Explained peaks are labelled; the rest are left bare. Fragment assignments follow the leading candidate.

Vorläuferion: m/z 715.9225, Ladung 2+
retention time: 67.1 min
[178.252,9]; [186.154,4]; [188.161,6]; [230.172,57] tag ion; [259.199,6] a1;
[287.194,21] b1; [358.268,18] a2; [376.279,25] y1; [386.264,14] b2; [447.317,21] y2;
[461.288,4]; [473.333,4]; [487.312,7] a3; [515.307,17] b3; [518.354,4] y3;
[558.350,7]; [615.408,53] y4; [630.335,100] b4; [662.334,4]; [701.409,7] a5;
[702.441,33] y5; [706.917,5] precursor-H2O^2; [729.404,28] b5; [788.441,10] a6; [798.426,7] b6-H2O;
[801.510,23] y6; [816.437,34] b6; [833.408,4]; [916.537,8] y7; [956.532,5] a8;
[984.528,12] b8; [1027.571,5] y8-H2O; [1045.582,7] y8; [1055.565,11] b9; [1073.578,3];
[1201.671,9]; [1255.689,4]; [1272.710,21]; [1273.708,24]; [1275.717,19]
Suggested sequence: (tmt)-GVEN(deam)VSPAAK(tmt)
Probability: 0.99
Modifications: a TMT 6/10/11-plex tag on the N-terminus, deamidation on N4 and a TMT 6/10/11-plex tag on K10 | Mass error: +8.5 ppm | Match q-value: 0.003 | Protein: 2-hydroxyglutaryl-CoA dehydratase D-component (Dhaf_3912, B8FSD9) | Residues: 232-241 | Protein's organism: Desulfitobacterium hafniense | Precursor neutral mass: 1429.830 Da | Residues whose order the peaks leave open: none

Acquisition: Sample origin: Desulfitobacterium hafniense DCB-2. Conditions of this sample: strain: DCB-2; material: cells; extract: OFF-Gel peptide fraction; fraction: 01. Proteolytic enzyme: trypsin. The instrument was Orbitrap Fusion Lumos, and the fragmentation method was HCD.